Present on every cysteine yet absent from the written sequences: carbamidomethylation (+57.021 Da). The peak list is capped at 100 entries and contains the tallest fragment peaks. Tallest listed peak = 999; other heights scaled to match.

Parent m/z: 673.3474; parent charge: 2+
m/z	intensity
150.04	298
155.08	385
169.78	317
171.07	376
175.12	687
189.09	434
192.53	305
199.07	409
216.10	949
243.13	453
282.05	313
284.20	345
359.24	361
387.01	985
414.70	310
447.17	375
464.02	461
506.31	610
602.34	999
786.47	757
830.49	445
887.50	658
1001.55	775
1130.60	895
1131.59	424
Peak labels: 155.08 GP internal; 175.12 y1; 199.07 b2-NH3; 216.10 b2; 359.24 y3; 506.31 y4; 830.49 y7; 887.50 y8; 1001.55 y9; 1130.60 y10
Likeliest peptide: SQENGPNIFALR
Confidence: confident
Modifications: none; Calculated mass: 1344.6786 Da; Mass error: +1.2 ppm; Explained intensity: 46%; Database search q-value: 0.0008; Specificity: one end was not made by the enzyme

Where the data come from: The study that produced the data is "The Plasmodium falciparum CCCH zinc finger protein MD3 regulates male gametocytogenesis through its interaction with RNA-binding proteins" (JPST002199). Conditions of this sample: organism: Plasmodium falciparum. The proteins had been digested by trypsin. These are HCD spectra.